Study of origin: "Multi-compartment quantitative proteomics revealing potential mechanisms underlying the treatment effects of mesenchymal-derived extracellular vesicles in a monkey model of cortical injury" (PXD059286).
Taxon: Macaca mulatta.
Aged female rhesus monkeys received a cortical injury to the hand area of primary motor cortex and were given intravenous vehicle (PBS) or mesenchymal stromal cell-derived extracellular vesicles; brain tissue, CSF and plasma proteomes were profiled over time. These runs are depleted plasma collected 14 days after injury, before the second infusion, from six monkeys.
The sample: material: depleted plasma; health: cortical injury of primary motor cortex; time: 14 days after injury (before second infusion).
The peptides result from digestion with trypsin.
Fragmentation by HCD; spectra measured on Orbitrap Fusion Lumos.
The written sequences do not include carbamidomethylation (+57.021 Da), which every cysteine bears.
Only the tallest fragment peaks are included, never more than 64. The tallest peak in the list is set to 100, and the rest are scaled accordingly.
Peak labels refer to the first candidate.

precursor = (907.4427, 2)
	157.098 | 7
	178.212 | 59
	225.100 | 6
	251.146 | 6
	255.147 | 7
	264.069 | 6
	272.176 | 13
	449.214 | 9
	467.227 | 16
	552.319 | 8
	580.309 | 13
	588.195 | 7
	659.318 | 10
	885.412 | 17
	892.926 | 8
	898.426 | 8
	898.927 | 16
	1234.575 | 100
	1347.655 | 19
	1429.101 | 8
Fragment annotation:
- 1234.575: y10
- 1347.655: y11
- 467.227: b4
- 898.927: precursor-NH3++
- 580.309: b5
- 659.318: y5
- 449.214: b4-H2O
- 898.426: precursor-H2O++
- 225.100: int SH
Match: ELSHLPSLYDYSAYR (0.60)